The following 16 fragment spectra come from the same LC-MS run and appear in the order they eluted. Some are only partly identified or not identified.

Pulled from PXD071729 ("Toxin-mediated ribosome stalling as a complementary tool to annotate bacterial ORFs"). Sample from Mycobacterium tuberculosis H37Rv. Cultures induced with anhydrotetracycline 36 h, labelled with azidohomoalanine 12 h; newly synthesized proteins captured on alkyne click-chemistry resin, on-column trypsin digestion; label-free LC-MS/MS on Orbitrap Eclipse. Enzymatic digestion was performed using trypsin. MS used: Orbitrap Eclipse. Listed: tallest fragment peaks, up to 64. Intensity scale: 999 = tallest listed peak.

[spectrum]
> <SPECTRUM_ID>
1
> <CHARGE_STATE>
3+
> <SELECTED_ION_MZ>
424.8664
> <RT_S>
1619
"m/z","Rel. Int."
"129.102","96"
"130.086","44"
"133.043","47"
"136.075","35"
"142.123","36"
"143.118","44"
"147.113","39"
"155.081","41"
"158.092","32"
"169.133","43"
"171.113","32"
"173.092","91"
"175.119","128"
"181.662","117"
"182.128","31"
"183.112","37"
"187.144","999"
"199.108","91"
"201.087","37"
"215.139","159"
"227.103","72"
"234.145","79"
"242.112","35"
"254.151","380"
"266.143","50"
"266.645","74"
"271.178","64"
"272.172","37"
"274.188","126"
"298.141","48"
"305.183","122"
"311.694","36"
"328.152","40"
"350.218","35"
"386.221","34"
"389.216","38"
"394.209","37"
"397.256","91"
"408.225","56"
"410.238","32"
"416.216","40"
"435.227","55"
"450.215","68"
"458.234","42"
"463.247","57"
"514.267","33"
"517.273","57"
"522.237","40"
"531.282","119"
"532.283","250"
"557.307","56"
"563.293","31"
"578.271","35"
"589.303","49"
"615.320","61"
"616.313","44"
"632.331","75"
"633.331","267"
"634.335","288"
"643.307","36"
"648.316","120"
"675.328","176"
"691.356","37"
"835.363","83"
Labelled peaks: 175.119 is y1 +R, 463.247 is y3 +C[Carbamidomethyl]K, 578.271 is y4 +D, 675.328 is y5 +P, 835.363 is y6 +C[Carbamidomethyl], 155.081 is b2 +PG, 242.112 is b3 +S, 158.092 is y1-17, 133.043 is imm. C(cam)
Best match: PGSPVC[Carbamidomethyl]PDC[Carbamidomethyl]KR (confidence 0.90)
Chemical formula: C51H85N17O17S2 | From protein: DUF3039 domain-containing protein (Rv2708c, I6X562) | Precursor neutral mass: 1271.577 Da

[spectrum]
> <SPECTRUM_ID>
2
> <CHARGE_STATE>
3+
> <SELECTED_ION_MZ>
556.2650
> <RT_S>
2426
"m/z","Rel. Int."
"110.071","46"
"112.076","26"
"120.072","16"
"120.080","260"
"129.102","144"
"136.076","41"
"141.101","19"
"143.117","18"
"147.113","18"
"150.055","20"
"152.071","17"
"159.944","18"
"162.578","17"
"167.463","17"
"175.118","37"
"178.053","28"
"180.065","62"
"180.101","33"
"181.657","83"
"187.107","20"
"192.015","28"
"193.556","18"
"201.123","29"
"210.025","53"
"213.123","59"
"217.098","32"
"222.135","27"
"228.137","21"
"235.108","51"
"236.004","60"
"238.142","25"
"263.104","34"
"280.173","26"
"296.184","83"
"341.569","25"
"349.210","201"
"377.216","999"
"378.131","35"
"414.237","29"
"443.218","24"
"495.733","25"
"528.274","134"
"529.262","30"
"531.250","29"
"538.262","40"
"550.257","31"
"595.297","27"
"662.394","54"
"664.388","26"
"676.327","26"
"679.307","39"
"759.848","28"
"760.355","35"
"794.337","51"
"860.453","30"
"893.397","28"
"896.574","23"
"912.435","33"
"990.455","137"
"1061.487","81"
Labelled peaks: 147.113 is y1 +K, 550.257 is y4 +C[Carbamidomethyl]KD, 679.307 is y5 +E, 794.337 is y6 +D, 893.397 is y7 +V, 990.455 is y8 +P, 495.733 is y8^2, 1061.487 is y9 +A, 531.250 is y9^2, 595.297 is y10^2 +K, 759.848 is y13^2 +DDV, 263.104 is b2 +FD, 378.131 is b3 +D, 676.327 is b6 +VKA, 760.355 is b13^2, 129.102 is y1-18, 187.107 is y3-17^2, 235.108 is a2, 414.237 is internal DVKA, 120.080 is imm. F
Best match: FDDVKAPVDEC[Carbamidomethyl]KDK with an M+1 precursor (confidence 0.99)
Chemical formula: C71H112N18O26S | From protein: DNA-directed RNA polymerase subunit beta (rpoB, P9WGY9) | Precursor neutral mass: 1665.773 Da (M+1 peak)

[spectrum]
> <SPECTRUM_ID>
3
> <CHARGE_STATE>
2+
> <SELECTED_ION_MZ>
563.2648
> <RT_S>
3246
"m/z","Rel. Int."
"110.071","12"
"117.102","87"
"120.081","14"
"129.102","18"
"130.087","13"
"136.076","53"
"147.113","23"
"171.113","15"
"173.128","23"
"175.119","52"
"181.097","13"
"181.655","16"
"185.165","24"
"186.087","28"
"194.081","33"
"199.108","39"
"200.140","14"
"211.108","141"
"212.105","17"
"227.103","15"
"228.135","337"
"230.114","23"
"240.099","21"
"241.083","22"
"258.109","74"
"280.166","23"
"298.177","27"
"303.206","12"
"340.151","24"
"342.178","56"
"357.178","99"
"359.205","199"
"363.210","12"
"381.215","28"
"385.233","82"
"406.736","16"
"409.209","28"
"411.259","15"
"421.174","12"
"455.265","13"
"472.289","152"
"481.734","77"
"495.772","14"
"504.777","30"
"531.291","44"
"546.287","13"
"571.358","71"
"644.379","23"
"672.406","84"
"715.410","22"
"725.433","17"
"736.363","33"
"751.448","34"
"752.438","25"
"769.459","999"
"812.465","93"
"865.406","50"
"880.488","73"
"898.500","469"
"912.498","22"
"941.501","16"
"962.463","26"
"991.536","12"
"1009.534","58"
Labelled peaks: 147.113 is y1 +K, 303.206 is y3 +GV, 546.287 is y5 +NE, 736.363 is y6 +W[Trp->Kynurenin], 865.406 is y7 +E, 962.463 is y8 +P, 481.734 is y8^2, 129.102 is y1-18, 130.087 is y1-17, 136.076 is imm. Y
Best match: YPEW[Trp->Kynurenin]NEGVK (confidence 0.40)
Precursor neutral mass: 1124.515 Da

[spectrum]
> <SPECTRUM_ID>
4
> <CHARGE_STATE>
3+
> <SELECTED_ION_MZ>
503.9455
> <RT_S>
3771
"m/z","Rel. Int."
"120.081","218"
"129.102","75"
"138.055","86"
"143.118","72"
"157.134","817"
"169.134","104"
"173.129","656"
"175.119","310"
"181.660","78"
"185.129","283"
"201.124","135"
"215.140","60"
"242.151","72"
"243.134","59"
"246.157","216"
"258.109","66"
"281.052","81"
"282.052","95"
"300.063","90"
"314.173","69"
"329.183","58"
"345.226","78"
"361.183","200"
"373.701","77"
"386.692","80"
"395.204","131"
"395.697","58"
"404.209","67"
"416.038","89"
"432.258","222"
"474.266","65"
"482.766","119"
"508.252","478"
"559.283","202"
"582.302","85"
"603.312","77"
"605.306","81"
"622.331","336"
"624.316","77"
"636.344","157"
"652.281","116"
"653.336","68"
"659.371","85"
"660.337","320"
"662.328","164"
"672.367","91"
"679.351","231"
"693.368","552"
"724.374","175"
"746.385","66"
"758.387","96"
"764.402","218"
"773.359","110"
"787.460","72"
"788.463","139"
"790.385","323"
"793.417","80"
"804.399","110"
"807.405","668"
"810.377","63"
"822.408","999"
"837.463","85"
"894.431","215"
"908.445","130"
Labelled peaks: 175.119 is y1 +R, 246.157 is y2 +A, 361.183 is y3 +D, 559.283 is y5 +PT, 672.367 is y6 +L, 582.302 is b6, 653.336 is b7 +A, 724.374 is b8 +A, 837.463 is b9 +I
Best match: RDPAAAAAILPTDAR with an M+1 precursor (confidence 0.90)
Chemical formula: C64H109N21O21 | From protein: tRNA dimethylallyltransferase (miaA, P9WJW1) | Precursor neutral mass: 1508.815 Da (M+1 peak)

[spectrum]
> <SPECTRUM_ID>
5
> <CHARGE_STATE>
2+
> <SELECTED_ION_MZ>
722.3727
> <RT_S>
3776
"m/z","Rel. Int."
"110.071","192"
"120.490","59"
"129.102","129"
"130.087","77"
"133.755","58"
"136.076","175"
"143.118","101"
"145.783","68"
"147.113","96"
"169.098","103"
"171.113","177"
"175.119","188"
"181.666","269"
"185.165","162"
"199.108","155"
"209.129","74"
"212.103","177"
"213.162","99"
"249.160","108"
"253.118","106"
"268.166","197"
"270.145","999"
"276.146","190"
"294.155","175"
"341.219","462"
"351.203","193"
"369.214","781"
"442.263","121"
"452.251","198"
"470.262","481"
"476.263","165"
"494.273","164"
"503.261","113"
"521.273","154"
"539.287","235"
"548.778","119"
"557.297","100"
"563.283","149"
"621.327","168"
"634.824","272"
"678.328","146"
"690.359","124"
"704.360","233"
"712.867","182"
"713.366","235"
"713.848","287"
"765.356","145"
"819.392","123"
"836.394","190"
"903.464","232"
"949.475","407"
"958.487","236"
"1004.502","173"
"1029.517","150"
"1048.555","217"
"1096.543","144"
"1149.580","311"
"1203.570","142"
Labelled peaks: 175.119 is y1 +R, 563.283 is y5, 678.328 is y6 +D, 765.356 is y7 +S, 836.394 is y8 +A, 949.475 is y9 +I, 1048.555 is y10 +V, 1149.580 is y11 +T, 294.155 is b3 +GVH, 494.273 is b5 +TV, 634.824 is b13^2, 276.146 is b3-18, 476.263 is b5-18, 1096.543 is b11-18, 548.778 is b11-18^2, 129.102 is a2, 712.867 is p-18^2, 713.366 is p-17^2, 110.071 is imm. H
Best match: GVHTVIASDFSPGR with an M+1 precursor (confidence 0.99)
Chemical formula: C63H99N19O20 | From protein: Possible dehydrogenase (Rv3726, O69693) | Precursor neutral mass: 1442.731 Da (M+1 peak)

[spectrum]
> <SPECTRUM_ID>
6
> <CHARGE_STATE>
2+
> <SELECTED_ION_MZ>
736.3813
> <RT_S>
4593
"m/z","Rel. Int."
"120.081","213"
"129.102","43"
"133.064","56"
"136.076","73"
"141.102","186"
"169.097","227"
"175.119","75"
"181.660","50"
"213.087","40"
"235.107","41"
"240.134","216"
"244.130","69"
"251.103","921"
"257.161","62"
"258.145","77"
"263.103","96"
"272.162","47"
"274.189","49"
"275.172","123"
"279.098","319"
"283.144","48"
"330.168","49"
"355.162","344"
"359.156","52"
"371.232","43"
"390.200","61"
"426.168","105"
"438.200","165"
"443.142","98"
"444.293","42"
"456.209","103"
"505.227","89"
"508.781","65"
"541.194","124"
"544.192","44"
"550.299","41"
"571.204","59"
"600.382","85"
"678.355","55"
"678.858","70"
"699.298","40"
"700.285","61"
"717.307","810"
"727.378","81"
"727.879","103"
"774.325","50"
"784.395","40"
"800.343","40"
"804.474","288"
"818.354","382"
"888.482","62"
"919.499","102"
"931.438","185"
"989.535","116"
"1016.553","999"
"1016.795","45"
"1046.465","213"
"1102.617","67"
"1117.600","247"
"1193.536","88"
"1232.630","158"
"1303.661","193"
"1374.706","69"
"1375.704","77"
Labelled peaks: 175.119 is y1 +R, 274.189 is y2 +V, 444.293 is y4 +AV, 600.382 is y6 +GV, 804.474 is y8 +GF, 919.499 is y9 +D, 1016.553 is y10 +P, 508.781 is y10^2, 1117.600 is y11 +T, 1232.630 is y12 +D, 1303.661 is y13 +A, 1374.706 is y14 +A, 169.097 is b2 +PA, 240.134 is b3 +A, 355.162 is b4 +D, 456.209 is b5 +T, 257.161 is y2-17, 550.299 is y11-18^2, 438.200 is b5-18, 141.102 is a2, 727.378 is p-18^2, 213.087 is internal PD, 359.156 is internal AADT, 120.081 is imm. F, 727.879 is p-18^2 M+1, 1375.704 is y14 M+1
Best match: PAADTPDGFGVAVVR (confidence 0.99)
Chemical formula: C65H102N18O21 | From protein: Protein Rv3753c (Rv3753c, O69720) | Precursor neutral mass: 1470.748 Da

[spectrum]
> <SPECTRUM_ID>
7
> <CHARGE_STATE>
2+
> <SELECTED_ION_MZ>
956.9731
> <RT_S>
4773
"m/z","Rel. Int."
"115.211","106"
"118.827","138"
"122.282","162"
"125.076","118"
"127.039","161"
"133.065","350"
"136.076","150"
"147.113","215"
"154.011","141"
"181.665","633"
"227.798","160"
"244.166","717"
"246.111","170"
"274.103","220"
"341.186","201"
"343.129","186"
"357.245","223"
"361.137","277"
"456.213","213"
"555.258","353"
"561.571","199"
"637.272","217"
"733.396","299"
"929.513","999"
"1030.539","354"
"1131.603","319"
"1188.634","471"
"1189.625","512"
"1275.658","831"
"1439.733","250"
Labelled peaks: 147.113 is y1 +K, 244.166 is y2 +P, 357.245 is y3 +L, 733.396 is y7, 929.513 is y9 +PV, 1131.603 is y11 +TT, 1188.634 is y12 +G, 1275.658 is y13 +S, 637.272 is b6, 341.186 is b4-18, 456.213 is b5-18, 246.111 is internal SSA, 274.103 is internal SAD, 361.137 is internal SSAD, 136.076 is imm. Y
Best match: ISSADYSGTTPVGSMTLPK with an M+1 precursor (confidence 0.90)
Chemical formula: C82H134N20O30S | From protein: Probable helicase HelY (helY, P9WMR1) | Precursor neutral mass: 1911.932 Da (M+1 peak)

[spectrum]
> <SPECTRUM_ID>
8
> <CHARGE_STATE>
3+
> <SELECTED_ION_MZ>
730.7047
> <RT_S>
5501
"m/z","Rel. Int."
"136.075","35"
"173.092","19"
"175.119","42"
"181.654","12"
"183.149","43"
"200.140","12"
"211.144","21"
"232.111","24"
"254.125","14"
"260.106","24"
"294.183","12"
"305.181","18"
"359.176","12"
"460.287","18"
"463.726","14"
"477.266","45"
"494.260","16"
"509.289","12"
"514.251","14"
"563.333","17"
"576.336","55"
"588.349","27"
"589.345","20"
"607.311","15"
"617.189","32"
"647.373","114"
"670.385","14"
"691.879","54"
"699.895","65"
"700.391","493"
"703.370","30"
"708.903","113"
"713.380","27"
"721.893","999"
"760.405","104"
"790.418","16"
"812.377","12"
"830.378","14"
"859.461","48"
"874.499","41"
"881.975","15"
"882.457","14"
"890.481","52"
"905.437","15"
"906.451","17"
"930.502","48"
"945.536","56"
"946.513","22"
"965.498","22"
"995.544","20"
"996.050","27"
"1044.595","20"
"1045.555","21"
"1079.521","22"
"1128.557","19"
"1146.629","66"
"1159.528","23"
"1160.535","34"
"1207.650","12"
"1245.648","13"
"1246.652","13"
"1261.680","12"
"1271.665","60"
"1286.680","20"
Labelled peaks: 175.119 is y1 +R, 460.287 is y4 +SVV, 588.349 is y6 +GA, 703.370 is y7 +D, 760.405 is y8 +G, 859.461 is y9 +V, 930.502 is y10 +A, 1245.648 is y13 +TDV, 260.106 is b2 +C[Carbamidomethyl]V, 359.176 is b3 +V, 830.378 is b8, 1159.528 is b11 +LTD, 906.451 is y19-18^2, 812.377 is b8-18, 232.111 is a2, 1160.535 is b11 M+1, 1246.652 is y13 M+1
Best match: C[Carbamidomethyl]VVGPDTTLTDVAVGDGASVVR with an M+2 precursor (confidence 0.90)
Chemical formula: C91H154N26O34S | From protein: Bifunctional protein GlmU (glmU, P9WMN3) | Precursor neutral mass: 2189.092 Da (M+2 peak)

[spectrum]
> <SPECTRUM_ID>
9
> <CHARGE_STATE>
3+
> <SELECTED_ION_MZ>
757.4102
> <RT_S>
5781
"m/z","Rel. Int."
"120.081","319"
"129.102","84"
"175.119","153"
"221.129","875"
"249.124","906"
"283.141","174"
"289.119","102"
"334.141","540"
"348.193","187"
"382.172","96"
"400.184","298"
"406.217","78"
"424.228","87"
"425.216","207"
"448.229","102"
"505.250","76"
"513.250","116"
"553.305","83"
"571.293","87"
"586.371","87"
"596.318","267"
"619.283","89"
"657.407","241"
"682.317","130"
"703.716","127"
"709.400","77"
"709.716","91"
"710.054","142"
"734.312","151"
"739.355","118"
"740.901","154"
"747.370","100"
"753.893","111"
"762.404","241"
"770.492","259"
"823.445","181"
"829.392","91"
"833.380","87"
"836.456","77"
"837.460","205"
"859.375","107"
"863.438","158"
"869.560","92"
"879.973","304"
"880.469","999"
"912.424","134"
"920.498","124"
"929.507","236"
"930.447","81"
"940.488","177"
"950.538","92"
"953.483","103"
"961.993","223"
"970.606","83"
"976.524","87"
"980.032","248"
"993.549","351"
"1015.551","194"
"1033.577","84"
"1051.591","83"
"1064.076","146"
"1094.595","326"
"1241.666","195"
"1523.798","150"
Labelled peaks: 175.119 is y1 +R, 836.456 is y14^2, 879.973 is y15^2 +S, 929.507 is y16^2 +V, 980.032 is y17^2 +T, 1015.551 is y18^2 +A, 1064.076 is y19^2 +P, 709.716 is y19^3, 920.498 is y16-18^2, 710.054 is y19^3 M+1, 880.469 is y15^2 M+1
Best match: AAPATVSELDRQLSLNESVLR with an M+1 precursor (confidence 0.90)
Chemical formula: C96H165N29O34 | From protein: Small ribosomal subunit protein bS6 (rpsF, P9WH31) | Precursor neutral mass: 2269.209 Da (M+1 peak)

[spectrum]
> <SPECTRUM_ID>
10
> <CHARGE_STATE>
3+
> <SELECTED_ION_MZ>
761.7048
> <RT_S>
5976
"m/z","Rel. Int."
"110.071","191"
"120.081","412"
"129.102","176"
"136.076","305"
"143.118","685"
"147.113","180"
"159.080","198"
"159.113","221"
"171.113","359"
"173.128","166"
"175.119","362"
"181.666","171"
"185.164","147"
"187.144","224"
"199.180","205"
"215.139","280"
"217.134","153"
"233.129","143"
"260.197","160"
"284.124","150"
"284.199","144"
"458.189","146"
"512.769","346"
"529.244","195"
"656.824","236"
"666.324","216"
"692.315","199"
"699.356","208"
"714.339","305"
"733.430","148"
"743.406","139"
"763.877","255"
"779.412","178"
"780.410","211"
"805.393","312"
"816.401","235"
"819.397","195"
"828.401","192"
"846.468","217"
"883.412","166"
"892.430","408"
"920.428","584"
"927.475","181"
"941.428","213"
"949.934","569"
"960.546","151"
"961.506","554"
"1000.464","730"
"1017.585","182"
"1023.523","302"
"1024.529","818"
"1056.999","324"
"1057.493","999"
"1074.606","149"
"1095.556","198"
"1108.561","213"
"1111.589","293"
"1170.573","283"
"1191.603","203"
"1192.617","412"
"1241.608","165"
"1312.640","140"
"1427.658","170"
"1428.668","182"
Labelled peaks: 175.119 is y1 +R, 692.315 is y5, 805.393 is y6 +L, 920.428 is y7 +D, 1057.493 is y8 +H, 529.244 is y8^2, 1170.573 is y9 +L, 1241.608 is y10 +A, 1312.640 is y11 +A, 656.824 is y11^2, 1427.658 is y12 +D, 714.339 is y12^2, 763.877 is y13^2 +V, 892.430 is y15^2 +EQ, 949.934 is y16^2 +D, 1000.464 is y17^2 +T, 1056.999 is y18^2 +L, 171.113 is b2 +AV, 284.199 is b3 +L, 819.397 is y14-17^2, 883.412 is y15-18^2, 941.428 is y16-17^2, 143.118 is a2, 187.144 is internal LT-28, 215.139 is internal LT, 110.071 is imm. H, 1428.668 is y12 M+1
Best match: AVLTDEQVDAALHDLNGW[Dioxidation]QR (confidence 0.85)
Chemical formula: C97H151N29O35 | From protein: Putative pterin-4-alpha-carbinolamine dehydratase (Rv1159A, P9WI93) | Precursor neutral mass: 2282.093 Da

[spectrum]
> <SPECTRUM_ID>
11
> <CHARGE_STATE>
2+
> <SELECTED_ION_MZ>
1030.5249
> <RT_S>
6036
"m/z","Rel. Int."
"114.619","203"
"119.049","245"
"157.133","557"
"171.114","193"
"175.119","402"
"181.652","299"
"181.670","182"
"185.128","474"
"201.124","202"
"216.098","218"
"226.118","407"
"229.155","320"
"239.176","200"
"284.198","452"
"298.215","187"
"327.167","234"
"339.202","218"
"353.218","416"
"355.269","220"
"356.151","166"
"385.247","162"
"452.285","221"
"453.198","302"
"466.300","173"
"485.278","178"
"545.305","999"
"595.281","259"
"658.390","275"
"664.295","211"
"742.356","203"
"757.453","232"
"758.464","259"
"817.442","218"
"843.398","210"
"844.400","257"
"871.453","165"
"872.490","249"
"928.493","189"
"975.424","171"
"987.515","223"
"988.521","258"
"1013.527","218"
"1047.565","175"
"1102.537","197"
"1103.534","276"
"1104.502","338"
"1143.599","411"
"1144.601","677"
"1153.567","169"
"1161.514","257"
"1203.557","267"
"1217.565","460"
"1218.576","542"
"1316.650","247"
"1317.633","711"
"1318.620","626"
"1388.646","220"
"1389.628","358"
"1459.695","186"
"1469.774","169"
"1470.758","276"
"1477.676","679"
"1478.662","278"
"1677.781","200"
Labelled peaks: 175.119 is y1 +R, 545.305 is y5, 658.390 is y6 +L, 757.453 is y7 +V, 872.490 is y8 +D, 987.515 is y9 +D, 1102.537 is y10 +D, 1217.565 is y11 +D, 1316.650 is y12 +V, 171.114 is b2 +IG, 284.198 is b3 +L, 452.285 is b5-18, 988.521 is y9 M+1, 1103.534 is y10 M+1, 1218.576 is y11 M+1
Best match: IGLVSIC[Carbamidomethyl]VDDDDVLPTATR with an M+1 precursor (confidence 0.99)
Chemical formula: C87H147N23O32S | From protein: Probable enoyl-CoA hydratase EchA15 (Enoyl hydrase) (Unsaturated acyl-CoA hydratase) (Crotonase) (echA15, I6YA03) | Precursor neutral mass: 2059.035 Da (M+1 peak)

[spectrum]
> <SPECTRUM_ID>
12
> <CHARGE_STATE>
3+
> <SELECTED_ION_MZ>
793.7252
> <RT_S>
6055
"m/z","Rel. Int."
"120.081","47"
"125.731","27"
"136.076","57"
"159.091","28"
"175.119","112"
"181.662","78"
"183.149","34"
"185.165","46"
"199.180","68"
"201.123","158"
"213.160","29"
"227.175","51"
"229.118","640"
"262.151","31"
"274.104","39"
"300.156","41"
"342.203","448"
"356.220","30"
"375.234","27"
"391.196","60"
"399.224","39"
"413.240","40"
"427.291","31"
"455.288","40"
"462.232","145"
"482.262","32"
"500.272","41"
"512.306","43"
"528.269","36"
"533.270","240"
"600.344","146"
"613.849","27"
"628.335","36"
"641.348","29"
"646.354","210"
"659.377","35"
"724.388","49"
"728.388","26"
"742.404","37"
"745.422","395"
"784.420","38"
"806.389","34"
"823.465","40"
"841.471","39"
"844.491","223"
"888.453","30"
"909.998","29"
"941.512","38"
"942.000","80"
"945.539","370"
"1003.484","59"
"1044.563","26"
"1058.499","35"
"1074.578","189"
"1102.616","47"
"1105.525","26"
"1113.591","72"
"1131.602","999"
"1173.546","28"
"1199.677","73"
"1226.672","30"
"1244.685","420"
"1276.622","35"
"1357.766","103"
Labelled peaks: 175.119 is y1 +R, 262.151 is y2 +S, 375.234 is y3 +L, 659.377 is y6 +ANV, 888.453 is y8 +ND, 1276.622 is y12, 1003.484 is b9, 120.081 is imm. F, 159.091 is imm. W
Best match: LAPAFTDTWVATTDNDANVLSR with an M+1 precursor (confidence 0.55)
Precursor neutral mass: 2378.154 Da (M+1 peak)

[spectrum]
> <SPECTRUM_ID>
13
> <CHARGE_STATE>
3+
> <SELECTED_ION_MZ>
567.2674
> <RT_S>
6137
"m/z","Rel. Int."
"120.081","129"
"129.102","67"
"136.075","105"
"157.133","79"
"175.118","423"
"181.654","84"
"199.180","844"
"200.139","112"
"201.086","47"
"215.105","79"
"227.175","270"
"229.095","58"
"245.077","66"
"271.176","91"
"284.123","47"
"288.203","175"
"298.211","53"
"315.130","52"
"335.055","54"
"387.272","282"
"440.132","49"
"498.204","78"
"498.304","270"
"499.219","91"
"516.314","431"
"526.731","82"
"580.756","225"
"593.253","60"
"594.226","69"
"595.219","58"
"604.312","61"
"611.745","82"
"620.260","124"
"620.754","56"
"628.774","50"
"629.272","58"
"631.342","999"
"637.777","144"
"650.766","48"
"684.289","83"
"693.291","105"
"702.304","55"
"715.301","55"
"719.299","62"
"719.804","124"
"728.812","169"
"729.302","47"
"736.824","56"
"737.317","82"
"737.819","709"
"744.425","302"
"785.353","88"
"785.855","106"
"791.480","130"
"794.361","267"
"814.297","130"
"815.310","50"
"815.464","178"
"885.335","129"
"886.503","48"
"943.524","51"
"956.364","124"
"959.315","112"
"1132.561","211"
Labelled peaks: 175.118 is y1 +R, 288.203 is y2 +L, 387.272 is y3 +V, 516.314 is y4 +E, 631.342 is y5 +D, 744.425 is y6 +I, 815.464 is y7 +A, 886.503 is y8 +A, 943.524 is y9 +G, 737.317 is y13^2, 227.175 is b2 +LL, 298.211 is b3 +A, 814.297 is b7, 885.335 is b8 +A, 956.364 is b9 +A, 271.176 is y2-17, 498.304 is y4-18, 693.291 is y12-17^2, 728.812 is y13-17^2, 785.353 is y14-17^2, 199.180 is a2, 245.077 is internal DE, 136.075 is imm. Y, 785.855 is y14-17^2 M+1
Best match: LLAENYGAAIDEVLR and an iron(III) ion in place of three protons (+52.911 Da), position not fixed by the fragments (confidence 0.90)
From protein: Large ribosomal subunit protein uL1 (rplA, P9WHC7) | Precursor neutral mass: 1698.780 Da

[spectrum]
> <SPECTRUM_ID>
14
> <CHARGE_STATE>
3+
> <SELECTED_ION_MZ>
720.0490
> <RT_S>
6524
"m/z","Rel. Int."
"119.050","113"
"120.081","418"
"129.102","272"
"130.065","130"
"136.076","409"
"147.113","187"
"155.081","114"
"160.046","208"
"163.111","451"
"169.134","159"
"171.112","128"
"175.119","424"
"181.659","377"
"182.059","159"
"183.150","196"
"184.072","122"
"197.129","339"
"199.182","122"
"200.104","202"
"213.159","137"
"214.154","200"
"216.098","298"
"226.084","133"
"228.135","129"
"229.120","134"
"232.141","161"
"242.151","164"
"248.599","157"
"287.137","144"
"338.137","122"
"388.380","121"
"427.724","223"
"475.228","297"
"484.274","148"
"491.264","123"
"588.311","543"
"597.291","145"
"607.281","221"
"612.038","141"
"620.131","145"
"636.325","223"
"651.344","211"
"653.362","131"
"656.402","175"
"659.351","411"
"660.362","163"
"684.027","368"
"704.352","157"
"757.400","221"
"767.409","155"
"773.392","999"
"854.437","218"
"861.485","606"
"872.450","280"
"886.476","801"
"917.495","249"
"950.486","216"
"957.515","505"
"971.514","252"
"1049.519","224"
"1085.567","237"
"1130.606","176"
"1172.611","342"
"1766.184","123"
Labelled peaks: 175.119 is y1 +R, 232.141 is y2 +G, 475.228 is y4 +NE, 588.311 is y5 +L, 659.351 is y6 +A, 773.392 is y7 +N, 886.476 is y8 +L, 957.515 is y9 +A, 1085.567 is y10 +Q, 1172.611 is y11 +S, 242.151 is b2 +QI, 872.450 is b8, 653.362 is b6-18, 767.409 is b7-18, 854.437 is b8-18, 214.154 is a2, 287.137 is internal SQA
Best match: QINTTLNSLSQALNALNEGR with an M+1 precursor (confidence 0.99)
Chemical formula: C89H153N29O33 | From protein: Mce-family protein Mce1D (mce1D, O07416) | Precursor neutral mass: 2157.125 Da (M+1 peak)

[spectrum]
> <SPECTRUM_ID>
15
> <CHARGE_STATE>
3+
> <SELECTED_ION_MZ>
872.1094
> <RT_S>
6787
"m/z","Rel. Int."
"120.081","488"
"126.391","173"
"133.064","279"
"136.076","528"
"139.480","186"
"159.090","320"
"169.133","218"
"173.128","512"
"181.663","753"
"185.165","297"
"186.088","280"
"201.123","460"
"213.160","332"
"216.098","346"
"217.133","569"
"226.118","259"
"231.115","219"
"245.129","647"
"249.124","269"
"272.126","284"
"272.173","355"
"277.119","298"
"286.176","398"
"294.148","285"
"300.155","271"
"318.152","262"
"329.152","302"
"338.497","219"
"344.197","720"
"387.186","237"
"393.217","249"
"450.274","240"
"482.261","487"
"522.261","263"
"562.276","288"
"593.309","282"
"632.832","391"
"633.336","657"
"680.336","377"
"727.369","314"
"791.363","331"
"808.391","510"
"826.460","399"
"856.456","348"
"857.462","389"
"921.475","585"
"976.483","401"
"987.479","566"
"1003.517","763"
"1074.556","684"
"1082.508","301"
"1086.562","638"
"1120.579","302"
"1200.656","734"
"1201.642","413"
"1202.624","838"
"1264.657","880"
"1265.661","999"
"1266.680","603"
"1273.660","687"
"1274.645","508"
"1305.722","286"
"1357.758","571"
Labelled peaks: 294.148 is y2 +M[Oxidation]K, 393.217 is y3 +V, 522.261 is y4 +E, 680.336 is y6 +SA, 808.391 is y7 +Q, 921.475 is y8 +L, 1264.657 is y11 +PFV, 632.832 is y11^2, 201.123 is b2 +TV, 387.186 is b4 +GE, 976.483 is b10, 277.119 is y2-17, 791.363 is y7-17, 1003.517 is y9-17, 1200.656 is y11-64, 482.261 is b5-18, 173.128 is a2, 300.155 is internal GEL, 344.197 is internal PFV, 120.081 is imm. F, 633.336 is y11^2 M+1, 1265.661 is y11 M+1
Best match: TVGELFGSGQMQLPFVLQSAEVM[Oxidation]K with an M+2 precursor (confidence 0.90)
Chemical formula: C116H186N28O36S2 | From protein: Methionine synthase (metH, O33259) | Precursor neutral mass: 2613.306 Da (M+2 peak)

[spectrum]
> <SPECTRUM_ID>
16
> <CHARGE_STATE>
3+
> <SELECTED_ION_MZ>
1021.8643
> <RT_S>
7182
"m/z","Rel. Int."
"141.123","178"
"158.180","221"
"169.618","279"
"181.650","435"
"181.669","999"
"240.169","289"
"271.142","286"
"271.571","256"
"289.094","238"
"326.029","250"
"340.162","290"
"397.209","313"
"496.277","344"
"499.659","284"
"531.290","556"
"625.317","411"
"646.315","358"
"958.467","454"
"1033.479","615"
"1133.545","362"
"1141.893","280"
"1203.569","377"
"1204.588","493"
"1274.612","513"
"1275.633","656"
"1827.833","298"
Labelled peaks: 531.290 is y5, 646.315 is y6 +D, 1033.479 is y9 +C[Carbamidomethyl]QV, 1203.569 is y11 +AV, 1274.612 is y12 +A, 271.142 is internal AAQ
Best match: GNAAQAVAAAVALGADPAVAVAAVC[Carbamidomethyl]QVDEVAGR with an M+1 precursor (confidence 0.60)
Precursor neutral mass: 3062.571 Da (M+1 peak)